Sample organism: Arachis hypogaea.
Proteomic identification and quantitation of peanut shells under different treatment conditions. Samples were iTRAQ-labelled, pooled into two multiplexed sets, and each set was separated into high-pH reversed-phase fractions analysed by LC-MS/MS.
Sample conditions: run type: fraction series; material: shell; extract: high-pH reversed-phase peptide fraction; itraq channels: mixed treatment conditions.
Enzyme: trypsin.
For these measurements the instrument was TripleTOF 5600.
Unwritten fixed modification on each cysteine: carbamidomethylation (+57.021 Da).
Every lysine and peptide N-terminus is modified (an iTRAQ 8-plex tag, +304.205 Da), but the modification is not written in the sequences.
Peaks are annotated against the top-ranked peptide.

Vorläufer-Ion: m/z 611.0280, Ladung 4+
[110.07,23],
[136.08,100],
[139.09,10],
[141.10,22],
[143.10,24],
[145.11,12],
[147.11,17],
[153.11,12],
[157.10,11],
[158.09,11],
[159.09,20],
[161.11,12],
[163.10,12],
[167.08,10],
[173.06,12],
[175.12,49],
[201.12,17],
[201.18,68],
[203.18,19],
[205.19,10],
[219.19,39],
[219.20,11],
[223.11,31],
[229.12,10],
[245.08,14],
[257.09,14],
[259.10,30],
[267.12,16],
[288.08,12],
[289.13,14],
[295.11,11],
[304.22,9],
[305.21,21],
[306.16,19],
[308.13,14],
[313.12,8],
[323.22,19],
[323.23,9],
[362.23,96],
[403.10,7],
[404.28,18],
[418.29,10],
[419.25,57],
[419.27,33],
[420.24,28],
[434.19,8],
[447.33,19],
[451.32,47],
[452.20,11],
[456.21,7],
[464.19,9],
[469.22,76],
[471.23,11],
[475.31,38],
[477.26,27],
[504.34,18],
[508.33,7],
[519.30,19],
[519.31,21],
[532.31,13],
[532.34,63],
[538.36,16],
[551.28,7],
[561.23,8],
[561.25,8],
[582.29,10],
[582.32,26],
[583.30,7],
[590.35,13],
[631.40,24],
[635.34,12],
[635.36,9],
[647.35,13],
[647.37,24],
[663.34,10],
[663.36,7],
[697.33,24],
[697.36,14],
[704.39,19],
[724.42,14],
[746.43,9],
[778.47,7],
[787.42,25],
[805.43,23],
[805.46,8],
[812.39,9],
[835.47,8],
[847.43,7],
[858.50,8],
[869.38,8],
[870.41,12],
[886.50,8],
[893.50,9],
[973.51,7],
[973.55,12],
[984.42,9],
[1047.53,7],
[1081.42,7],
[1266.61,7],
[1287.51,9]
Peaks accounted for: 175.12 y1+; 306.16 y2+; 469.22 y3+; 582.32 y4+; 697.33 y5+; 869.38 y7+; 984.42 y8+; 1287.51 y11+; 362.23 b1+; 475.31 b2+; 532.34 b3+; 647.37 b4+; 704.39 b5+; 805.43 b6+; 158.09 y1-NH3+; 289.13 y2-NH3+; 452.20 y3-NH3+; 1081.42 y9-H2O+; 787.42 b6-H2O+; 886.50 b7-H2O+; 973.51 b8-H2O+; 447.33 a2+; 504.34 a3+; 308.13 SYG internal; 136.08 Y immonium
First choice: GIGDGTVSYGMDDGDDIYMR (firm, 99%)
Mods: only the fixed ones | Chemical formula: C95[13C]7H157N26[15N]O38S2 | Monoisotopic mass: 2440.0829 Da | Organism: Arachis hypogaea | Measured neutral mass: 2440.083 Da | Order taken from the database: V7-Y9, G10-D12, G14-D15